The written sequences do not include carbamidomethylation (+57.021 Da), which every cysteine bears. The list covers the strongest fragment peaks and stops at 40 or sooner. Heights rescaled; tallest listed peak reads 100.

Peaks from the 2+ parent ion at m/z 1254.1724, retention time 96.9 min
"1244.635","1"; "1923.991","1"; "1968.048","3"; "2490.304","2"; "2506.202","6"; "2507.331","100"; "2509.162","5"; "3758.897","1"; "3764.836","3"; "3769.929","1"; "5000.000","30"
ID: YFTKPPLDQIQSAAIAAVEAAFR [60%]
Precursor neutral mass: 2506.330 Da
Ion assignments:
y(19)+ 1968.048
prec+ 2507.331

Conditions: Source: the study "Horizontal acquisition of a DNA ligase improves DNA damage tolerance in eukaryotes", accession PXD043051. The material is from Adineta vaga. Conditions of this sample: material: whole animal soluble protein extract. The proteins were cleaved with trypsin. The spectra were recorded on timsTOF Pro.